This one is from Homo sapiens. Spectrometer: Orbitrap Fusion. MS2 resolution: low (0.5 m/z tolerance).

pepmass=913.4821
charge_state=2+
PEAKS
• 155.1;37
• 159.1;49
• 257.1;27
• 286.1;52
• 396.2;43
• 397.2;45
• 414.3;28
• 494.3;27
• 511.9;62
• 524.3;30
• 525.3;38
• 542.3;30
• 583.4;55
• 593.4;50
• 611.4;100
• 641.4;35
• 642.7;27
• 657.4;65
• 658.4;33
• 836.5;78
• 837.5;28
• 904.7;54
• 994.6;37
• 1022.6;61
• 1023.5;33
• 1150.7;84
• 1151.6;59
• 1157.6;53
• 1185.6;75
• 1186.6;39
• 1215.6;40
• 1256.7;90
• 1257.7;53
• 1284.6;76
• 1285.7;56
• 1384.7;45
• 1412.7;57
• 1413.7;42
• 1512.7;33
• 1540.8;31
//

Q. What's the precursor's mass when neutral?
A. 1824.950 Da = 2 × (m/z − 1.00728).

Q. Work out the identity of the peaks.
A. 155.1 is y1; 286.1 is y2; 414.3 is y3; 542.3 is y4; 641.4 is y5; 1215.6 is y9; 611.4 is b5; 1022.6 is b8; 511.9 is b8²⁺; 1185.6 is b9; 1284.6 is b10; 642.7 is b10²⁺; 1412.7 is b11; 1540.8 is b12; 396.2 is y3-H2O; 524.3 is y4-H2O; 494.3 is b4-H2O; 583.4 is a5; 593.4 is b9²⁺ or b5-H2O; 836.5 is b7 or b13²⁺; 904.7 is parent-H2O²⁺; 159.1 is imm W; 1023.5 is b8 13C; 1186.6 is b9 13C; 1285.7 is b10 13C; 1413.7 is b11 13C

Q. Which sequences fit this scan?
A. R[Label:13C(6)15N(4)]PTFVPQWYVQQMK[Label:13C(6)15N(2)]
ID confidence: 0.99

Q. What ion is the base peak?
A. m/z 611.4 is b5: the first 5 residues (RPTFV), charge 1+.

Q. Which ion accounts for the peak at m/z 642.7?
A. m/z 642.7 represents b10²⁺, namely the first 10 residues (RPTFVPQWYV), charge 2+.

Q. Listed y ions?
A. y1, y2, y3, y4, y5 and y9.